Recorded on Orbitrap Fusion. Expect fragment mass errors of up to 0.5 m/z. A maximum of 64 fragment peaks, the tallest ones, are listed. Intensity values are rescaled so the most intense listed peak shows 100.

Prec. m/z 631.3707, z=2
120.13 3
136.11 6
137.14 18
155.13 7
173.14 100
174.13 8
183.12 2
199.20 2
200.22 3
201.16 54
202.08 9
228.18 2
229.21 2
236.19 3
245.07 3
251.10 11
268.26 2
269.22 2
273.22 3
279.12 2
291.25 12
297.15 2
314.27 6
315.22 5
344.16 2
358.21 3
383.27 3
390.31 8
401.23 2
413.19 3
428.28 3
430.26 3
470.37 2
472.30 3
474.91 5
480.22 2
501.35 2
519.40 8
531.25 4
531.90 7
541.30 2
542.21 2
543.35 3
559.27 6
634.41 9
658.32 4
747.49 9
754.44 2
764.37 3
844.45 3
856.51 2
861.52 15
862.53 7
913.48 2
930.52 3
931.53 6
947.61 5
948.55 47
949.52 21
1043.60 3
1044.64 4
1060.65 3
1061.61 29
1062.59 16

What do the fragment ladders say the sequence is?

The precursor at m/z 631.3707, charge 2+, has a neutral mass of 1260.727 Da.

y ladder (C-terminus first), start = water + proton (19.018):
y(n) 155.13: +136.11 = an unresolved gap
y(n) 291.25: +136.12 = an unresolved gap
y(n) 390.31: +99.06 = V
y(n) 519.40: +129.09 = E
y(n) 634.41: +115.01 = D
y(n) 747.49: +113.08 = L/I
y(n) 861.52: +114.03 = N
y(n) 948.55: +87.03 = S
y(n) 1061.61: +113.06 = L/I
Subtracting the last y ion from MH+: 200.12 = possibly A + E, or L/I + S, or T + V (order not shown)

The b series is read from the N-terminus and starts from a proton (1.007):
b2 201.16: +200.15 = possibly A + E, or L/I + S, or T + V (order not shown)
b3 314.27: +113.11 = L/I
b4 401.23: +86.96 = S

Partial sequence: [gap 200.15]LSNLDEV[gap 136.12][gap 136.11]. Leu and Ile weigh the same, so both are written L.

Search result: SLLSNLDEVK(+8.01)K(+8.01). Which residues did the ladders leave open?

- SL: calculated 200.116, observed 200.15
- K(+8.01): calculated 136.109, observed 136.12
- K(+8.01): calculated 136.109, observed 136.11
Calculated mass 1260.726 Da; observed 1260.727 Da.

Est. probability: 99%
Ion assignments: y(1)-H2O = 137.14, y(1) = 155.13, a(2) = 173.14, b(2)-H2O = 183.12, b(2) = 201.16, y(2)-H2O = 273.22, y(2) = 291.25, b(3) = 314.27, b(4)-H2O = 383.27, y(3) = 390.31, b(4) = 401.23, y(4)-H2O = 501.35, y(4) = 519.40, y(5) = 634.41, y(6) = 747.49, y(7) = 861.52, y(7) iso1 = 862.53, y(8)-H2O = 930.52, y(8)-NH3 = 931.53, y(8) = 948.55, y(8) iso1 = 949.52, y(9)-H2O = 1043.60, y(9)-NH3 = 1044.64, y(9) = 1061.61, y(9) iso1 = 1062.59